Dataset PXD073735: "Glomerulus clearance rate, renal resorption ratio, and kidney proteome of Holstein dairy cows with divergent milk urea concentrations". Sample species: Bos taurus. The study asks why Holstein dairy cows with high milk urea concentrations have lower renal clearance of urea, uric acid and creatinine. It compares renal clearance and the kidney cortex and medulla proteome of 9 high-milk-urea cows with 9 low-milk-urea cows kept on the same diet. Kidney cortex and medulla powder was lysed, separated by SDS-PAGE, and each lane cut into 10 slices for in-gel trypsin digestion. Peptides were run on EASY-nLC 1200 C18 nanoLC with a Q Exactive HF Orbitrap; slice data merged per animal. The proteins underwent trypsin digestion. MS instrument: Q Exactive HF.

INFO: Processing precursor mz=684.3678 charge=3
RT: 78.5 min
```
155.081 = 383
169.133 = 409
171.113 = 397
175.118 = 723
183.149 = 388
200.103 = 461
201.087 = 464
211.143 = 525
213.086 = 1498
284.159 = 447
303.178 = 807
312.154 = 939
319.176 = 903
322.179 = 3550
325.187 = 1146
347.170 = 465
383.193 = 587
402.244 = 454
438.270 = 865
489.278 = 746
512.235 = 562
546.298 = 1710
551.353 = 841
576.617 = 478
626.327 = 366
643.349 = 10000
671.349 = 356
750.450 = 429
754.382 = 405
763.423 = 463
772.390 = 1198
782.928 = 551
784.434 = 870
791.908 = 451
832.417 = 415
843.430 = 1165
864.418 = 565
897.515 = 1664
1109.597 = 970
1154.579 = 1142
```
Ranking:
1) AAGFPVQLLPDVAEPGSVAGR: almost certain, 99%
Mods: none
Molecular formula: C92H147N25O28
Explained intensity: 90%
Backbone bonds with an ion: 14 of 20
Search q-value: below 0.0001
Peak labels:
* 175.118 = y1
* 303.178 = y3
* 402.244 = y4
* 489.278 = y5
* 546.298 = y6
* 643.349 = y7
* 322.179 = y7^2
* 772.390 = y8
* 843.430 = y9
* 1154.579 = y12
* 200.103 = b3
* 347.170 = b4
* 671.349 = b7
* 784.434 = b8
* 897.515 = b9
* 1109.597 = b11
* 626.327 = y7-NH3
* 754.382 = y8-H2O
* 319.176 = a4
* 155.081 = int. PG
* 171.113 = int. VA
* 183.149 = int. LP-CO
* 201.087 = int. AE
* 211.143 = int. LP
* 213.086 = int. PD
* 312.154 = int. PDV
* 325.187 = int. PVQ
* 383.193 = int. PDVA
* 438.270 = int. PVQL
* 512.235 = int. PDVAE
* 551.353 = int. PVQLL